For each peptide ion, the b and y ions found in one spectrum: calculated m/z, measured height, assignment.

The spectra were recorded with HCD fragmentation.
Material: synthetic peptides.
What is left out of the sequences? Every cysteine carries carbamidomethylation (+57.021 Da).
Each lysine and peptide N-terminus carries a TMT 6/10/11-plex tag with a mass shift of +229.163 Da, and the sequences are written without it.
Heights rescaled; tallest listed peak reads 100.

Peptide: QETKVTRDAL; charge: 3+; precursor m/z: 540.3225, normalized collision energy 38
132.102   14 <y1>, 203.139   5 <y2>, 358.229   14 <b1>,
473.292   100 <b4 2+>, 487.271   21 <b2>, 516.324   6 <y7 2+>,
522.826   53 <b5 2+>, 566.848   27 <y8 2+>, 573.350   24 <b6 2+>,
575.315   7 <y5>, 588.319   3 <b3>, 631.369   24 <y9 2+>,
651.401   1 <b7 2+>, 674.383   12 <y6>, 708.914   2 <b8 2+>,
744.433   1 <b9 2+>, 1261.731   2 <y9>

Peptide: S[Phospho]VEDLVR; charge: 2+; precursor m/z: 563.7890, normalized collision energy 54
175.119   100 <y1>, 274.187   10 <y2>, 387.271   43 <y3>,
397.169   5 <b1>, 502.298   9 <y4>, 625.280   2 <b3>,
631.341   2 <y5>, 730.409   1 <y6>, 740.307   2 <b4>

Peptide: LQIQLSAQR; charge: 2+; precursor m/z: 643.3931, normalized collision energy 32
175.119   80 <y1>, 303.178   6 <y2>, 343.254   67 <b1>,
374.215   7 <y3>, 461.247   18 <y4>, 471.313   79 <b2>,
574.331   20 <y5>, 584.397   39 <b3>, 702.389   32 <y6>,
712.456   71 <b4>, 815.473   43 <y7>, 825.540   44 <b5>,
912.572   43 <b6>, 943.532   100 <y8>, 983.609   28 <b7>,
1111.667   36 <b8>

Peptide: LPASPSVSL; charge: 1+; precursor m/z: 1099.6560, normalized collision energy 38
219.134   7 <y2>, 318.202   2 <y3>, 343.254   100 <b1>,
440.307   13 <b2>, 502.287   17 <y5>, 511.344   27 <b3>,
589.319   3 <y6>, 598.376   29 <b4>, 757.409   6 <y8>,
782.461   10 <b6>, 881.529   4 <b7>, 968.561   2 <b8>

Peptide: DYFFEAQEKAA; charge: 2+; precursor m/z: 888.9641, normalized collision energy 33
345.197   100 <b1>, 508.260   44 <b2>, 518.350   34 <y3>,
647.393   16 <y4>, 655.329   33 <b3>, 775.451   12 <y5>,
802.397   16 <b4>, 808.922   18 <b9 2+>, 844.440   9 <b10 2+>,
846.488   19 <y6>, 931.440   22 <b5>, 975.531   10 <y7>,
1002.477   11 <b6>, 1122.599   9 <y8>, 1130.536   8 <b7>,
1259.578   7 <b8>, 1269.668   5 <y9>, 1432.731   4 <y10>

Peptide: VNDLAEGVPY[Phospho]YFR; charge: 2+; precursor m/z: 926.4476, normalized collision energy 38
175.119   47 <y1>, 322.187   10 <y2>, 329.239   36 <b1>,
443.282   15 <b2>, 485.251   8 <y3>, 558.308   100 <b3>,
671.393   28 <b4>, 742.430   25 <b5>, 825.333   46 <y5>,
871.472   25 <b6>, 924.402   5 <y6>, 928.494   48 <b7>,
981.423   38 <y7>, 1027.562   39 <b8>, 1110.466   7 <y8>,
1181.503   15 <y9>, 1294.587   29 <y10>, 1409.614   3 <y11>,
1523.657   9 <y12>

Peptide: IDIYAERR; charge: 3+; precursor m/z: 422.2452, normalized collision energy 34
166.114   39 <y2 2+>, 175.119   31 <y1>, 230.635   1 <y3 2+>,
266.154   5 <y4 2+>, 331.220   7 <y2>, 343.254   9 <b1>,
347.685   9 <y5 2+>, 404.227   93 <y6 2+>, 458.281   100 <b2>,
460.263   4 <y3>, 461.741   11 <y7 2+>, 531.300   9 <y4>,
545.808   7 <b7 2+>, 571.365   33 <b3>, 694.363   3 <y5>,
734.429   6 <b4>, 805.466   3 <b5>, 934.508   4 <b6>

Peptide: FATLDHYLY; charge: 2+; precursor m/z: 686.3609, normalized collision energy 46
182.081   1 <y1>, 377.239   17 <b1>, 448.276   19 <b2>,
457.750   6 <b6 2+>, 549.323   33 <b3>, 662.407   13 <b4>,
777.434   100 <b5>, 914.493   1 <b6>

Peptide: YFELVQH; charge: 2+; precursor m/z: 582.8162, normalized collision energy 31
156.077   72 <y1>, 284.135   7 <y2>, 383.204   3 <y3>,
393.234   7 <b1>, 496.288   1 <y4>, 540.302   8 <b2>,
669.345   58 <b3>, 782.429   100 <b4>, 881.497   75 <b5>,
1009.556   42 <b6>